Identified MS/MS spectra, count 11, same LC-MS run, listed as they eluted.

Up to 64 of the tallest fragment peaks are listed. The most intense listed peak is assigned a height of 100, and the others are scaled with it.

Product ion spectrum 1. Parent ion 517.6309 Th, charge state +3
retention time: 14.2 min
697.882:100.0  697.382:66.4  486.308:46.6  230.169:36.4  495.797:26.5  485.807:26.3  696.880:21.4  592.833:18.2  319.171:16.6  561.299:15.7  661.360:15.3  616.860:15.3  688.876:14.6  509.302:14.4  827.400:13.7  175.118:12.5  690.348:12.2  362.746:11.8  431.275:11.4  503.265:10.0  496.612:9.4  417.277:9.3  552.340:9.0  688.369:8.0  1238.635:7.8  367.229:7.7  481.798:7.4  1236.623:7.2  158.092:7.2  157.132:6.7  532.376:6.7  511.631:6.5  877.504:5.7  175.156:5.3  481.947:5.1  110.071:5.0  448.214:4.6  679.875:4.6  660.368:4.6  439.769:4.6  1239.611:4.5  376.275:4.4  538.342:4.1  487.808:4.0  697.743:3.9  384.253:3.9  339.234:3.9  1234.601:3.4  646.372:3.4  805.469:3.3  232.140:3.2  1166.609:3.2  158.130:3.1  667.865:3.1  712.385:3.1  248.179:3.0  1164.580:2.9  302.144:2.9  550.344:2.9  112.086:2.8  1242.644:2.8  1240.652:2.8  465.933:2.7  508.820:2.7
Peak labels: imm H 110.071 | imm R-NH3 112.086 | y1-NH3+ 158.092 | y1+ 175.118 | tag ion 230.169 | y2+ 232.140 | y3-NH3+ 302.144 | y3+ 319.171 | a1+ 339.234 | b2++ 362.746 | b1+ 367.229 | b3++ 431.275 | y4+ 448.214 | b4++ 495.797 | p-H2O+++ 511.631 | b5++ 552.340 | y5+ 561.299 | y8++ 592.833 | b6++ 616.860 | y7+ 827.400
Plausible peptides:
1. [TMT6plex]-HK[TMT6plex]HEIESGR (99%)

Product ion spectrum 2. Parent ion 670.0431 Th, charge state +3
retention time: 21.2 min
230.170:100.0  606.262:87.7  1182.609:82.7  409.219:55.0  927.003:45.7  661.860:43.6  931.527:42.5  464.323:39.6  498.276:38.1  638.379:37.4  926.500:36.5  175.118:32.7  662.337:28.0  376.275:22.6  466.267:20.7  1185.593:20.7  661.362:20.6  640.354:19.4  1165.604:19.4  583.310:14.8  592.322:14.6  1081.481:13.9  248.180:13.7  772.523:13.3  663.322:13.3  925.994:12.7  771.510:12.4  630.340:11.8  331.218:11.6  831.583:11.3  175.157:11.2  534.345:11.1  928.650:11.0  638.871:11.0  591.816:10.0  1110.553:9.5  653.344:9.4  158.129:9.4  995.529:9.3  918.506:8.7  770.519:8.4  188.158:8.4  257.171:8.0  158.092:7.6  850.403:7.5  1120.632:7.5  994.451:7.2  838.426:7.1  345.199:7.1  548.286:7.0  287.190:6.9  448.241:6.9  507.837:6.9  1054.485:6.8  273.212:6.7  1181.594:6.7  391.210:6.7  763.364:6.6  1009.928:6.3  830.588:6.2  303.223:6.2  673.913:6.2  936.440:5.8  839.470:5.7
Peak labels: tag ion 230.170 | a1+ 303.223 | b1+ 331.218 | y1+ 376.275 | y4++ 464.323 | y5++ 507.837 | y9++ 673.913 | b5+ 763.364 | y3+ 830.588 | y12++ 839.470 | b6+ 850.403 | b8+ 994.451 | b9+ 1081.481
Plausible peptides:
1. [TMT6plex]-TSEDTSSGSPPK[TMT6plex]K[TMT6plex] (90%)

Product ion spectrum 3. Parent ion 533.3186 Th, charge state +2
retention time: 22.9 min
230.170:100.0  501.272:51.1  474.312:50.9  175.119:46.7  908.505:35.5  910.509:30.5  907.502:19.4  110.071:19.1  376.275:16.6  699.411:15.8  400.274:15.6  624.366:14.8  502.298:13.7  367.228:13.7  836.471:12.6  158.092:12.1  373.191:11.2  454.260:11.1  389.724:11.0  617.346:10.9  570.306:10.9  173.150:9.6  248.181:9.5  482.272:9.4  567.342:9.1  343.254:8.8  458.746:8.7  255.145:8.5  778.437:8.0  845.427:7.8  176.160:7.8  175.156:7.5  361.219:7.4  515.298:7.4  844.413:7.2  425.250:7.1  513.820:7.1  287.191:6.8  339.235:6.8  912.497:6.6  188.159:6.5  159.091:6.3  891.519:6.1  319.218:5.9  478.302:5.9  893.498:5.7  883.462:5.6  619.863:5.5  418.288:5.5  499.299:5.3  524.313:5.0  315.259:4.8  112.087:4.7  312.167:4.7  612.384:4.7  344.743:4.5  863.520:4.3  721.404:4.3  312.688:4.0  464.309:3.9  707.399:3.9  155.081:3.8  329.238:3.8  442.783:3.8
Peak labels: imm H 110.071 | imm R-NH3 112.087 | y1-NH3+ 158.092 | y1+ 175.119 | tag ion 230.170 | b4++ 312.688 | a1+ 339.235 | b5++ 361.219 | b1+ 367.228 | b6++ 389.724 | y4-NH3+ 425.250 | b2+ 454.260 | y5-NH3+ 482.272 | y5+ 499.299 | p-H2O++ 524.313 | b3+ 567.342 | y6+ 612.384 | b4+ 624.366 | y7+ 699.411 | b6+ 778.437 | b7+ 891.519
Plausible peptides:
1. [TMT6plex]-HSLGPGLR (90%)

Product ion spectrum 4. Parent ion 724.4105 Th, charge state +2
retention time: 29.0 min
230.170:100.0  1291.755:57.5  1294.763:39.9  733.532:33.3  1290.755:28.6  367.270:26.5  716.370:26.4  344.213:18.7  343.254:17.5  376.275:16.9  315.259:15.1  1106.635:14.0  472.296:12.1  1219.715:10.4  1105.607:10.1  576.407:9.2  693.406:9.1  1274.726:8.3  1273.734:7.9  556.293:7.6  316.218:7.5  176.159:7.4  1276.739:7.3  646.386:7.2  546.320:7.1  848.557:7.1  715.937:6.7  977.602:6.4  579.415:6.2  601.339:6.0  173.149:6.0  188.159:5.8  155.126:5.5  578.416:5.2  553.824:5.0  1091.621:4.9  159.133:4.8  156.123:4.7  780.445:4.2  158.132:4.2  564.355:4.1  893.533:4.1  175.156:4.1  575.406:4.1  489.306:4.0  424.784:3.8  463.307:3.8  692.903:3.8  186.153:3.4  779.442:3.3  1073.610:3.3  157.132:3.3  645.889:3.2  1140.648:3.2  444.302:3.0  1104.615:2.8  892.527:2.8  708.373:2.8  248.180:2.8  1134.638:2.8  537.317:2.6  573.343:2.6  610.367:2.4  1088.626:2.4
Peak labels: tag ion 230.170 | a1+ 316.218 | b1+ 344.213 | y1+ 376.275 | y2+ 463.307 | b3+ 556.293 | y3+ 564.355 | y5+ 779.442 | y6+ 892.527 | y8+ 1104.615
Plausible peptides:
1. [TMT6plex]-NPDLSQTSK[TMT6plex] (90%)

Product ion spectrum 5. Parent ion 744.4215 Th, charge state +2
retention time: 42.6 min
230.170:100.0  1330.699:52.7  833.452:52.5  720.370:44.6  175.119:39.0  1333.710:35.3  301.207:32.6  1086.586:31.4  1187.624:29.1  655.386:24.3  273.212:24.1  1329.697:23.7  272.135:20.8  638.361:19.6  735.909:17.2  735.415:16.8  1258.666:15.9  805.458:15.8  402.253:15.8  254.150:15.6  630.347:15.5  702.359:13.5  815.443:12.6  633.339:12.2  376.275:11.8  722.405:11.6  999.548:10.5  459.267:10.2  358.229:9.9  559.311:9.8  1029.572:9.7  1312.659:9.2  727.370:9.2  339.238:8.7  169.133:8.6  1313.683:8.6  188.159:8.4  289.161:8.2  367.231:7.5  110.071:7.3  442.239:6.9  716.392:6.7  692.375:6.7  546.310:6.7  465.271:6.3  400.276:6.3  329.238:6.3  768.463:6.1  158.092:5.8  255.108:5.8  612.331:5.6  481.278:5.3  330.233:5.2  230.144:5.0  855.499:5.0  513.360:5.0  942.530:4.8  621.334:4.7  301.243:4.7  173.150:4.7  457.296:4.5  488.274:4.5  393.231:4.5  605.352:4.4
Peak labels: y1-NH3+ 158.092 | y1+ 175.119 | tag ion 230.170 | int. PVG 254.150 | y2-NH3+ 272.135 | a1+ 273.212 | y2+ 289.161 | b1+ 301.207 | int. LPVG 367.231 | b2+ 402.253 | y4-NH3+ 442.239 | y4+ 459.267 | int. PVGIN 481.278 | b4+ 546.310 | b5+ 633.339 | y6-NH3+ 638.361 | y6+ 655.386 | a6+ 692.375 | b6-H2O+ 702.359 | b6+ 720.370 | p-H2O++ 735.415 | p-NH3++ 735.909 | y7+ 768.463 | a7+ 805.458 | b7-H2O+ 815.443 | b7+ 833.452 | y8+ 855.499 | y9+ 942.530 | y10+ 999.548 | b9+ 1029.572 | b10+ 1086.586 | y12+ 1187.624
Plausible peptides:
1. [TMT6plex]-ATSGSSLPVGINR (99%)

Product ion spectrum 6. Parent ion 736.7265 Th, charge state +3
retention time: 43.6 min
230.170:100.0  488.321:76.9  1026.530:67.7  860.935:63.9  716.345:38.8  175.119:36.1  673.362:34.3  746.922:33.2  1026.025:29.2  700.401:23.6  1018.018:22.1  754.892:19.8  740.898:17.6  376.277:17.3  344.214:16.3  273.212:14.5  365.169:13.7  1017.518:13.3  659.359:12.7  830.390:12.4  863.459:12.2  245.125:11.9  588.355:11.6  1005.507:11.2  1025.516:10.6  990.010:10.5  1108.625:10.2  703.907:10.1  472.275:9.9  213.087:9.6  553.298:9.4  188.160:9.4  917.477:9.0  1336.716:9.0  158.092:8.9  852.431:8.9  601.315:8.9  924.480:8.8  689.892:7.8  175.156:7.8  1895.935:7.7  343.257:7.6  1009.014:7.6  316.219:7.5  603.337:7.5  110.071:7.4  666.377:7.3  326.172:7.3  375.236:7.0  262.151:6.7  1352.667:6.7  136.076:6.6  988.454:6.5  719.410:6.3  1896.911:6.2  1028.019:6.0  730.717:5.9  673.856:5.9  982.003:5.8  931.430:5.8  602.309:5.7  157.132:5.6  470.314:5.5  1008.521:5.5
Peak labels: imm Y 136.076 | y1-NH3+ 158.092 | y1+ 175.119 | int. PD 213.087 | tag ion 230.170 | y2-NH3+ 245.125 | y2+ 262.151 | a1+ 316.219 | int. PDI 326.172 | b1+ 344.214 | y3+ 375.236 | y4-H2O+ 470.314 | b2+ 472.275 | y4+ 488.321 | b3+ 601.315 | y5+ 603.337 | b8++ 673.362 | y10++ 689.892 | y6+ 700.401 | b4+ 716.345 | p-H2O+++ 730.717 | y11++ 746.922 | b9++ 754.892 | b5+ 830.390 | b11-NH3++ 852.431 | b11++ 860.935 | y7+ 863.459 | b12++ 917.477 | y14-NH3++ 924.480 | b6+ 931.430 | b7+ 988.454 | b14-H2O++ 1008.521 | b14-NH3++ 1009.014 | b14++ 1017.518 | b14++ isotope 1018.018
Plausible peptides:
1. [TMT6plex]-NQEDNTGK[TMT6plex]YPDIISR (99%)

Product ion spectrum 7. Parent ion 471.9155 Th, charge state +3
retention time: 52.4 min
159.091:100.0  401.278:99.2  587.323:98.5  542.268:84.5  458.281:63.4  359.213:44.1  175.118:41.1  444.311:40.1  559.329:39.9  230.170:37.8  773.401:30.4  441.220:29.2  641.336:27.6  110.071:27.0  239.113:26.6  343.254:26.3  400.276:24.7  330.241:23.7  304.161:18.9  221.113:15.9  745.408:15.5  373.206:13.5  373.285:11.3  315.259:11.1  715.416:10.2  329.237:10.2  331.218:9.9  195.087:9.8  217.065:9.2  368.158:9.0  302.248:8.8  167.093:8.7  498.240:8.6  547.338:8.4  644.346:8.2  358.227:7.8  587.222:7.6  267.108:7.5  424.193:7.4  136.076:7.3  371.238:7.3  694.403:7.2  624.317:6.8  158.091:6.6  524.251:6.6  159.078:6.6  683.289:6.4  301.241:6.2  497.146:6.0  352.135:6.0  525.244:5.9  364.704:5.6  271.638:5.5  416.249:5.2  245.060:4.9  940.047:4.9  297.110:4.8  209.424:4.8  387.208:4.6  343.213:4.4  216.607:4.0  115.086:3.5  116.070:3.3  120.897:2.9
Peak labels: imm H 110.071 | y1-NH3+ 158.091 | imm W 159.091 | y1+ 175.118 | y3++ 221.113 | tag ion 230.170 | int. TH 239.113 | int. HE 267.108 | y4++ 271.638 | y2+ 304.161 | a1+ 315.259 | b1+ 343.254 | int. THE 368.158 | y3-NH3+ 424.193 | y3+ 441.220 | b2+ 458.281 | y4-NH3+ 525.244 | y4+ 542.268 | a3+ 559.329 | b3+ 587.323 | y5+ 641.336 | a4+ 745.408 | b4+ 773.401
Plausible peptides:
1. [TMT6plex]-LDEWVTHER (99%)

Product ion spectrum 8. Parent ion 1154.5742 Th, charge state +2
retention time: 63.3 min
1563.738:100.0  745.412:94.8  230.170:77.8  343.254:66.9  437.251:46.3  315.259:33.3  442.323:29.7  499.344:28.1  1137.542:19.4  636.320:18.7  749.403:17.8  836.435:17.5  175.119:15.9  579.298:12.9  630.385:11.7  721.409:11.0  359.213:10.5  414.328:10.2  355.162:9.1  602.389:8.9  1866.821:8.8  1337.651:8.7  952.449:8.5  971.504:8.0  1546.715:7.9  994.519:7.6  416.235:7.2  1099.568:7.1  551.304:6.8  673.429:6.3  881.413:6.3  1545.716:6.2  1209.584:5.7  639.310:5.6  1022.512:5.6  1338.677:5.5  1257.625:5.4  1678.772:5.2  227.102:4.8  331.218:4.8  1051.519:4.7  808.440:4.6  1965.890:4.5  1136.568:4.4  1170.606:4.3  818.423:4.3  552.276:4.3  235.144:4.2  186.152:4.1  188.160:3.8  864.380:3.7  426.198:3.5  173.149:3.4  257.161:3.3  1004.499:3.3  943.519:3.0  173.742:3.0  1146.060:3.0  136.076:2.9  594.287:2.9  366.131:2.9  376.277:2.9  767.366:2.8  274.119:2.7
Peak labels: imm Y 136.076 | y1+ 175.119 | int. PE 227.102 | tag ion 230.170 | y2-NH3+ 257.161 | a1+ 315.259 | b1+ 343.254 | int. PEQ 355.162 | int. SDY 366.131 | a2+ 414.328 | int. PEQA 426.198 | y3+ 437.251 | b2+ 442.323 | b3+ 499.344 | y4+ 552.276 | a4+ 602.389 | b4+ 630.385 | y5+ 639.310 | b5+ 745.412 | y6+ 767.366 | y7-NH3+ 864.380 | y7+ 881.413 | y8+ 952.449 | b7+ 971.504 | y9+ 1051.519 | b8+ 1099.568 | p-NH3++ 1146.060 | b9+ 1170.606 | y11+ 1209.584 | b10+ 1257.625 | y12+ 1337.651 | y14-H2O+ 1545.716 | y14-NH3+ 1546.715 | y14+ 1563.738 | y15+ 1678.772 | y17+ 1866.821 | y18+ 1965.890
Plausible peptides:
1. [TMT6plex]-LVGMDPEQASVANQSDYVR (99%)

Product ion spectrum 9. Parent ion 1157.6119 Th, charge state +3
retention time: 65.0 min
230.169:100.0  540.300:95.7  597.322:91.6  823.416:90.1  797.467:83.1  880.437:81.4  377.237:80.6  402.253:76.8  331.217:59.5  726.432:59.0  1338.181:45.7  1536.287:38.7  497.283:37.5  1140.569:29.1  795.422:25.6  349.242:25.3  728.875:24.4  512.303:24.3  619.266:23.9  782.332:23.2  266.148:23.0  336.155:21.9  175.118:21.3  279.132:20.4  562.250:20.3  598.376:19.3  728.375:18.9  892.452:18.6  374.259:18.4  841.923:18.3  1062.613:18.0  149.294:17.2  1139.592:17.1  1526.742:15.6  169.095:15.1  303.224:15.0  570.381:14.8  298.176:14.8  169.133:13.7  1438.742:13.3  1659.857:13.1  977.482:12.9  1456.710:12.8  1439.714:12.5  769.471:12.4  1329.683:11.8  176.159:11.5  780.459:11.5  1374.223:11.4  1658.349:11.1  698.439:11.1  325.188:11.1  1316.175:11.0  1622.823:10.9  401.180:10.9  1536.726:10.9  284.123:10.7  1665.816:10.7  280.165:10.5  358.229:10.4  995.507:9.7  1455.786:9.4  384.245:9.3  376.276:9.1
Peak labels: y1+ 175.118 | tag ion 230.169 | int. APP 266.148 | int. PVT-H2O 280.165 | int. PVT 298.176 | a1+ 303.224 | int. PVQ 325.188 | b1+ 331.217 | a2+ 374.259 | b2-H2O+ 384.245 | b2+ 402.253 | y5+ 497.283 | a4+ 570.381 | b4+ 598.376 | a5+ 698.439 | b5+ 726.432 | y14++ 728.375 | y14++ isotope 728.875 | a6+ 769.471 | b6+ 797.467 | b9+ 1062.613 | y11-NH3+ 1139.592 | b28++ 1536.287
Plausible peptides:
1. [TMT6plex]-TAPVQAPPAPVTVTETPEPAMPSGVYRPPGAR (90%)

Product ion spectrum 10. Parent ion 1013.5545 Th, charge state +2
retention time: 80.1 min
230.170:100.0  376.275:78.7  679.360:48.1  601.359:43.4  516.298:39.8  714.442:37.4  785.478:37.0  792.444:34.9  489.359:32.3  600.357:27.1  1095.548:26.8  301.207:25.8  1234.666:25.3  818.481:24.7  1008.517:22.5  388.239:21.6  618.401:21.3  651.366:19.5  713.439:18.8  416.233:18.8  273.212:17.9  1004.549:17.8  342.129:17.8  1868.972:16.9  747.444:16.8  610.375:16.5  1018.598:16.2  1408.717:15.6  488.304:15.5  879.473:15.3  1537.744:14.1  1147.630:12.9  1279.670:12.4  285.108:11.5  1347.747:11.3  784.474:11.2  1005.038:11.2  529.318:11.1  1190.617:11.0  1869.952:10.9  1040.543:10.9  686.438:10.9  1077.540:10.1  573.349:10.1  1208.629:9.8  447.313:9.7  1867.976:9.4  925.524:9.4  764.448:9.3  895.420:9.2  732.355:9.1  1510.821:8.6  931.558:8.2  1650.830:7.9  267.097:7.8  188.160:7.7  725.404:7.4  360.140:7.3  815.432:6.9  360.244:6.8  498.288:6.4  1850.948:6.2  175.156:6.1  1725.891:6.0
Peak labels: tag ion 230.170 | a1+ 273.212 | b1+ 301.207 | a2+ 360.244 | y1+ 376.275 | b2+ 388.239 | a3+ 488.304 | y2+ 489.359 | b3-H2O+ 498.288 | b3+ 516.298 | y3+ 618.401 | a4+ 651.366 | b4+ 679.360 | y4+ 747.444 | a5+ 764.448 | b5+ 792.444 | y5+ 818.481 | b6+ 879.473 | y6+ 931.558 | p-H2O++ 1004.549 | p-NH3++ 1005.038 | b7+ 1008.517 | y7+ 1018.598 | b8-H2O+ 1077.540 | b8+ 1095.548 | y8+ 1147.630 | b9-H2O+ 1190.617 | b9+ 1208.629 | y9+ 1234.666 | b10+ 1279.670 | y10+ 1347.747 | b11+ 1408.717 | y11+ 1510.821 | b12+ 1537.744 | b13+ 1650.830 | y13+ 1725.891
Plausible peptides:
1. [TMT6plex]-ASQYLSESIAEEIK[TMT6plex] (99%)

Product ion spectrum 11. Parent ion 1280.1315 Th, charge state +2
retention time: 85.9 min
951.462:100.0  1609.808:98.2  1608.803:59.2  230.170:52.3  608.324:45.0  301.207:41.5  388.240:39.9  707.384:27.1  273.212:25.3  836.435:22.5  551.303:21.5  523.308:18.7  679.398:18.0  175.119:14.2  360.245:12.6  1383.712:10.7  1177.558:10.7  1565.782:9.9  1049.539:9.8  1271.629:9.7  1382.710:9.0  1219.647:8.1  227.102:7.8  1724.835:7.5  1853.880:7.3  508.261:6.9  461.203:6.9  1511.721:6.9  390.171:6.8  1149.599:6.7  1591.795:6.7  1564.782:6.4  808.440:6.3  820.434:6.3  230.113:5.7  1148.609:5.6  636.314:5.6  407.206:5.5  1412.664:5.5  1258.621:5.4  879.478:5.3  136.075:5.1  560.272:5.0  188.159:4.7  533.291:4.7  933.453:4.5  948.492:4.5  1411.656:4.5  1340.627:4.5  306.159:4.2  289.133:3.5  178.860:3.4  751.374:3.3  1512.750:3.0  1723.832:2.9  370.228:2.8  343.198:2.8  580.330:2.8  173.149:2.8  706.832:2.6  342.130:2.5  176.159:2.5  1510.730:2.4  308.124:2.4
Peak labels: imm Y 136.075 | y1+ 175.119 | int. PE 227.102 | int. TQ 230.113 | tag ion 230.170 | a1+ 273.212 | y2-NH3+ 289.133 | b1+ 301.207 | y2+ 306.159 | int. SYG 308.124 | int. EDP 342.130 | int. TQL 343.198 | a2+ 360.245 | b2-H2O+ 370.228 | b2+ 388.240 | y3+ 407.206 | int. PEYA 461.203 | a3+ 523.308 | b3-H2O+ 533.291 | b3+ 551.303 | int. PEYAV 560.272 | a4+ 580.330 | b4+ 608.324 | y5+ 636.314 | a6+ 808.440 | y7+ 820.434 | b6+ 836.435 | b7-H2O+ 933.453 | y8+ 948.492 | b7+ 951.462 | y9+ 1049.539 | y10+ 1148.609 | b9+ 1177.558 | y11+ 1219.647 | p-NH3++ 1271.629 | b10+ 1340.627 | y12+ 1382.710 | y12+ isotope 1383.712 | b11+ 1411.656 | b11+ isotope 1412.664 | b12+ 1510.730 | y14+ 1608.803 | y14+ isotope 1609.808 | y15+ 1723.832
Plausible peptides:
1. [TMT6plex]-ASYGVEDPEYAVTQLAQTTMR (99%)

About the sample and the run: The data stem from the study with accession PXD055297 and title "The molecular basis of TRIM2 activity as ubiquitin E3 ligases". Species listed for the study: Homo sapiens and Mus musculus. Conditions of this sample: method: TMT isobaric labelling, high pH reversed-phase fractionation, nanoLC-MS/MS DDA; fraction: fraction 10. Enzyme used for proteolysis: trypsin. The technique used to fragment the peptides was HCD.